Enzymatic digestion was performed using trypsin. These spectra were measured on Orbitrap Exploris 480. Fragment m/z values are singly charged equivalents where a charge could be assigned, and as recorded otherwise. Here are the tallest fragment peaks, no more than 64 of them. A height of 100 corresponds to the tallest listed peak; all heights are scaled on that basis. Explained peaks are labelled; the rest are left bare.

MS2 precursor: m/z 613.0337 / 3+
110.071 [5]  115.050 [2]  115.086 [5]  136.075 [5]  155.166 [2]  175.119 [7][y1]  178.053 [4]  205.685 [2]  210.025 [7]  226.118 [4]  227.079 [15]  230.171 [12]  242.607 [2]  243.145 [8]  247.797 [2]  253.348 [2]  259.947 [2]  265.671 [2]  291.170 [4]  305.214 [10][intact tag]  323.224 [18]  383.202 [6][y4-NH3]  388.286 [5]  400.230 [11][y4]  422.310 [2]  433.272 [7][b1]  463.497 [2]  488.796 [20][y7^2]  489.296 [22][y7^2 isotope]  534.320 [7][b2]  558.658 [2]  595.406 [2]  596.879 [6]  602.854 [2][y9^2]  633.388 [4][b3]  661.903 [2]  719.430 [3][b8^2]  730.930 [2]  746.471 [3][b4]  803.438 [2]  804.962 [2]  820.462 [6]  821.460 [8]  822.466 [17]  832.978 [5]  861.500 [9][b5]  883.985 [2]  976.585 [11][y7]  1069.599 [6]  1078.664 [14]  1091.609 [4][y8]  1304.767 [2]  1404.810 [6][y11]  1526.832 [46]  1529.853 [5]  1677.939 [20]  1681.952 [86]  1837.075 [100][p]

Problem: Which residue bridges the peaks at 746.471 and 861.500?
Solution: Measured gap 115.029 versus residue mass 115.027: a match to aspartate (D).

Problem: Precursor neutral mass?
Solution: The expression (m/z − 1.00728) × 3 evaluates to 1836.079 Da.

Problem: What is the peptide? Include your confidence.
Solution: (tmtpro)-QTVIDGSK(tmtpro)PGAR, probability 0.99

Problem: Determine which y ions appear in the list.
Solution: y1, y4, y7, y8, y9 and y11.

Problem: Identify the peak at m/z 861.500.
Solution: The ion at m/z 861.500 is b5, corresponding to the first 5 residues (QTVID), charge 1+.

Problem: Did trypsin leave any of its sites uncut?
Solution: It has none.